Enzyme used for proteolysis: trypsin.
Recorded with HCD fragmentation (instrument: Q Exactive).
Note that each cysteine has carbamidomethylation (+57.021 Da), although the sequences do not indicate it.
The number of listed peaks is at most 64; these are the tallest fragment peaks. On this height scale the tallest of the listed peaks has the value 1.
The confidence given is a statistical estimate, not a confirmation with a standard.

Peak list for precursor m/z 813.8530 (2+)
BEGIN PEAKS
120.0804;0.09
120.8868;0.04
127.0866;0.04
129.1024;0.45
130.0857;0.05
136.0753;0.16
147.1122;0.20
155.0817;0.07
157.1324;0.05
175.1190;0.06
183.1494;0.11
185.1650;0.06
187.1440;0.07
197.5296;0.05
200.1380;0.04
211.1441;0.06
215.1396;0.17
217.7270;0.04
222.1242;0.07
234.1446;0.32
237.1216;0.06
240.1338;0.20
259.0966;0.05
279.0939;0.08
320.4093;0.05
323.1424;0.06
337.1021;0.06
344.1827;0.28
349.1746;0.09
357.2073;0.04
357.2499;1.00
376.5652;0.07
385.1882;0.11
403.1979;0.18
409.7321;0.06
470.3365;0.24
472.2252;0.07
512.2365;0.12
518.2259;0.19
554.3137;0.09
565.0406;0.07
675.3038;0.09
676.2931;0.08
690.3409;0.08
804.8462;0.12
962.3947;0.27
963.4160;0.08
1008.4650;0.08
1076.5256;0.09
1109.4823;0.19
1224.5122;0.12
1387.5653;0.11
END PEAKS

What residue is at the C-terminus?
Lysine [K].

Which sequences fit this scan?
* (-17.03)-QKYDFSEAYYDSK, 0.99

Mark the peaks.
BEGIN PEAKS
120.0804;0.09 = F immonium
120.8868;0.04 = unknown
127.0866;0.04 = unknown
129.1024;0.45 = y1-H2O
130.0857;0.05 = y1-NH3
136.0753;0.16 = Y immonium
147.1122;0.20 = y1
155.0817;0.07 = unknown
157.1324;0.05 = unknown
175.1190;0.06 = unknown
183.1494;0.11 = unknown
185.1650;0.06 = unknown
187.1440;0.07 = unknown
197.5296;0.05 = unknown
200.1380;0.04 = unknown
211.1441;0.06 = unknown
215.1396;0.17 = unknown
217.7270;0.04 = unknown
222.1242;0.07 = b2-H2O
234.1446;0.32 = y2
237.1216;0.06 = unknown
240.1338;0.20 = b2
259.0966;0.05 = unknown
279.0939;0.08 = unknown
320.4093;0.05 = unknown
323.1424;0.06 = unknown
337.1021;0.06 = unknown
344.1827;0.28 = unknown
349.1746;0.09 = y3
357.2073;0.04 = unknown
357.2499;1.00 = unknown
376.5652;0.07 = unknown
385.1882;0.11 = b3-H2O
403.1979;0.18 = b3
409.7321;0.06 = unknown
470.3365;0.24 = unknown
472.2252;0.07 = unknown
512.2365;0.12 = y4
518.2259;0.19 = b4
554.3137;0.09 = unknown
565.0406;0.07 = unknown
675.3038;0.09 = y5
676.2931;0.08 = unknown
690.3409;0.08 = unknown
804.8462;0.12 = precursor-H2O++
962.3947;0.27 = y8
963.4160;0.08 = unknown
1008.4650;0.08 = unknown
1076.5256;0.09 = unknown
1109.4823;0.19 = y9
1224.5122;0.12 = y10
1387.5653;0.11 = y11
END PEAKS

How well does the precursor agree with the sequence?
The calculated value is m/z 813.8516, and the resulting error is +1.8 ppm.